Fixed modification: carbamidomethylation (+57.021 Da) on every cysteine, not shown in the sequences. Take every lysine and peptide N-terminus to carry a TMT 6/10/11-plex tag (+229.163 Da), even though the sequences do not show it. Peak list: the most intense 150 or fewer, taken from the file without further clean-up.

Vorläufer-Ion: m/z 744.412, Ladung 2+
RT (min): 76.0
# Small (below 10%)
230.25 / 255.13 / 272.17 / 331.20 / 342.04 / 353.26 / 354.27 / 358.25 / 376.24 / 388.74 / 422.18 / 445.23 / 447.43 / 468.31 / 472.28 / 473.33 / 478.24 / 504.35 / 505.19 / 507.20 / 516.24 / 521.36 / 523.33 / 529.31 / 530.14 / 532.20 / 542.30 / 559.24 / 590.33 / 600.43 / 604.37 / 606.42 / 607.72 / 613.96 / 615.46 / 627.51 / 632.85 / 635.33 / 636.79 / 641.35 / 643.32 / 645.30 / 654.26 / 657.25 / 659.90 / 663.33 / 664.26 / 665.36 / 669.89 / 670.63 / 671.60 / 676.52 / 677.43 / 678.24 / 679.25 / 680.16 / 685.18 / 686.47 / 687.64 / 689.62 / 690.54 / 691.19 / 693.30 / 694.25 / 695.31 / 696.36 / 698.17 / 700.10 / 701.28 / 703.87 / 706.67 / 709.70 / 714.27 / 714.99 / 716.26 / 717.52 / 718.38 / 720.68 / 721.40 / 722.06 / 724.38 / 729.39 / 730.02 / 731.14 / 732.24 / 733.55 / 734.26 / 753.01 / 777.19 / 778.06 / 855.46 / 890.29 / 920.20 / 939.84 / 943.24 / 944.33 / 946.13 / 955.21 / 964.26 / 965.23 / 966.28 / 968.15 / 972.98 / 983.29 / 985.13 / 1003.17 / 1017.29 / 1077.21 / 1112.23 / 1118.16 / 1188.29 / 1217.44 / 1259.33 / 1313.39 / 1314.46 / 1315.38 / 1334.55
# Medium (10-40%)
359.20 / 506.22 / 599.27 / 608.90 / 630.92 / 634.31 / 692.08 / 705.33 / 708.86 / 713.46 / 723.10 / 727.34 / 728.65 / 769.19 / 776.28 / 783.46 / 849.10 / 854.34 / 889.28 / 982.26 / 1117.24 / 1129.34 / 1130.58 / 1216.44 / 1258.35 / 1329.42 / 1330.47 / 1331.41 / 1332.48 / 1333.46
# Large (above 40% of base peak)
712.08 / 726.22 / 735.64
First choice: EFQAALGGNVPR - 0.99
Mods: only the fixed ones
Elemental formula: C63[13C]4H107N18[15N]O19
Monoisotopic mass: 1486.8095 Da
Matched intensity: 42%
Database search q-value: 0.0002
Organism: Homo sapiens
Precursor neutral mass: 1486.809 Da
Residues the ladder does not order: G8-N9, P11-R12
Annotated peaks: 272.17 y2 | 542.30 y5 | 599.27 y6 | 712.08 y7 | 783.46 y8 | 854.34 y9 | 982.26 y10 | 1129.34 y11 | 359.20 b1 | 506.22 b2 | 634.31 b3 | 705.33 b4 | 776.28 b5 | 889.28 b6 | 1117.24 b9 | 1216.44 b10 | 331.20 a1 | 478.24 a2 | 735.64 precursor-18(2+) | 507.20 b2+i | 600.43 y6+i | 635.33 b3+i | 777.19 b5+i | 855.46 y9+i | 890.29 b6+i | 983.29 y10+i | 1118.16 b9+i | 1217.44 b10+i

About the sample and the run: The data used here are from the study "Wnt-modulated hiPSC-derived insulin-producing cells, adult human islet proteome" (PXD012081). Origin (species): Homo sapiens. Enzyme: trypsin. The mass spectrometer used was Orbitrap Fusion, with CID as the fragmentation method. Fragment tolerance: 0.5 m/z.